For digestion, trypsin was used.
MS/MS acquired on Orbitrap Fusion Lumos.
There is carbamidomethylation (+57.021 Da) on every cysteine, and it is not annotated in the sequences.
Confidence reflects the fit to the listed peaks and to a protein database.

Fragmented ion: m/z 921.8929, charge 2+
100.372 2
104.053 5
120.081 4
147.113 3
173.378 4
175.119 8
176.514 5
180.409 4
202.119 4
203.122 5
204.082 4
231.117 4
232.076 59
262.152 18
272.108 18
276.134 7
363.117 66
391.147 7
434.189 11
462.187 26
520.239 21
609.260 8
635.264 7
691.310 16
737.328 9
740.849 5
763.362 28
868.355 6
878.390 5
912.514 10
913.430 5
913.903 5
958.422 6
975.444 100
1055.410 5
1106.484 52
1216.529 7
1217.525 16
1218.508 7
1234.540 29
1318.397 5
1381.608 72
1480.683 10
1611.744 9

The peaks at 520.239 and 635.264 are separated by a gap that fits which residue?
Gap of 115.025 observed, consistent with residue mass 115.027 for aspartate (D).

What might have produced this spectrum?
#1 ACMVFQMPDKDEESR | 99%

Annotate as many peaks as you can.
imm. M at 104.05 | imm. F at 120.08 | y1 at 175.12 | internal MV-CO at 203.12 | a2 at 204.08 | internal MV at 231.12 | b2 at 232.08 | y2 at 262.15 | internal FQ at 276.13 | b3 at 363.12 | internal CMV at 391.15 | a4 at 434.19 | b4 at 462.19 | y4 at 520.24 | b5 at 609.26 | y5 at 635.26 | y11^2 at 691.31 | y12^2 at 740.85 | y6 at 763.36 | b7 at 868.36 | y7 at 878.39 | y8-NH3 at 958.42 | y8 at 975.44 | y9 at 1106.48 | y10-H2O at 1216.53 | y10-NH3 at 1217.53 | y10 at 1234.54 | y11 at 1381.61 | y12 at 1480.68